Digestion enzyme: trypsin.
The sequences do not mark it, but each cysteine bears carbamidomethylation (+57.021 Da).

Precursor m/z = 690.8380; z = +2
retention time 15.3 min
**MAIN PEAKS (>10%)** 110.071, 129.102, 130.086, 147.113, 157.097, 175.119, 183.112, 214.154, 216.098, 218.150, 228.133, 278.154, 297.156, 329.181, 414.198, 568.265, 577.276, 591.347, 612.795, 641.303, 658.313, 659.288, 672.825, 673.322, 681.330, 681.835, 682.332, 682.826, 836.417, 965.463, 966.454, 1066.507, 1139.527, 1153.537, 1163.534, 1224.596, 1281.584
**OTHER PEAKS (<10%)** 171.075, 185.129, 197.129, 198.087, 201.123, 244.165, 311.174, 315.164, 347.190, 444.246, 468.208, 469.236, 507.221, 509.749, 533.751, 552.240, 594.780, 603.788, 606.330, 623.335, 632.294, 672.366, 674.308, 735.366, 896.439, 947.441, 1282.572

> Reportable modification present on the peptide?
No reportable modification.

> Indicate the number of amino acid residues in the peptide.
Peptide length = 13 residues.

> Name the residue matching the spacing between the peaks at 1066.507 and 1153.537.
Measured gap 87.030 versus residue mass 87.032: a match to serine (S).

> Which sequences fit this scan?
{"VGASTETEMKEAK": "confident"}

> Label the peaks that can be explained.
{"147.11": "y1", "218.15": "y2", "347.19": "y3", "606.33": "y5", "735.37": "y6", "836.42": "y7", "965.46": "y8", "1066.51": "y9", "533.75": "y9++", "1153.54": "y10", "577.28": "y10++", "1224.60": "y11", "612.80": "y11++", "1281.58": "y12", "641.30": "y12++", "157.10": "b2", "228.13": "b3", "315.16": "b4", "1163.53": "b11", "130.09": "y1-NH3", "201.12": "y2-NH3", "329.18": "y3-H2O", "947.44": "y8-H2O", "568.27": "y10-H2O++", "603.79": "y11-H2O++", "632.29": "y12-H2O++", "297.16": "b4-H2O", "129.10": "a2", "681.84": "precursor-H2O++", "682.33": "precursor-NH3++", "198.09": "GAS-H2O internal", "216.10": "GAS internal"}